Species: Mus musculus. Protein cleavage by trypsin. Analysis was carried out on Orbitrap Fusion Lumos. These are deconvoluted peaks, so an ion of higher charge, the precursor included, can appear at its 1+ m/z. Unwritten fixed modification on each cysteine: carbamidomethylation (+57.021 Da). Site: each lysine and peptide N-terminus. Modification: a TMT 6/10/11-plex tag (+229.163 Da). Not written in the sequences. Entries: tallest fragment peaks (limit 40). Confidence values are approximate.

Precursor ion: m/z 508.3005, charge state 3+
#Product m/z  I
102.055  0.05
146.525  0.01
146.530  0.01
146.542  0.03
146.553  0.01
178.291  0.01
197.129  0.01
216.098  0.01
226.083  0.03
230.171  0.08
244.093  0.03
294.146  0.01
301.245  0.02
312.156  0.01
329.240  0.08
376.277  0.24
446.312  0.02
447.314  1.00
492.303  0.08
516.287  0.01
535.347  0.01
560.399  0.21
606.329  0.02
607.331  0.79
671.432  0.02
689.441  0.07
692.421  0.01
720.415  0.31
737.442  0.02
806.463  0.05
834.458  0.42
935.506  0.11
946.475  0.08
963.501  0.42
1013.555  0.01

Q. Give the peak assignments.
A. 376.277 y1+ +K, 447.314 y2+ +A, 560.399 y3+ +I, 689.441 y4+ +E, 329.240 b1+ +V, 492.303 b2+ +Y, 607.331 b3+ +D, 720.415 b4+ +L, 834.458 b5+ +N, 963.501 b6+ +E, 671.432 y4-H2O+, 946.475 b6-NH3+, 301.245 a1+, 692.421 a4+, 806.463 a5+, 935.506 a6+, 216.098 internal-NE-CO, 226.083 internal-NE-H2O, 244.093 internal-NE, 102.055 immonium E, 230.171 intact tag

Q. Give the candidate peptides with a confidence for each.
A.
1) VYDLNEIAK (high, 99%)

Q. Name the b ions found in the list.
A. b1, b2, b3, b4, b5 and b6.

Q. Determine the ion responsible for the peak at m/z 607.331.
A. The identity of the m/z 607.331 peak is b3+: the first 3 residues (VYD), charge 1+.

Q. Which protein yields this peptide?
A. Ester hydrolase C11orf54 homolog (Q91V76), residues 77 to 85; it is shared, with other genes numbering 1.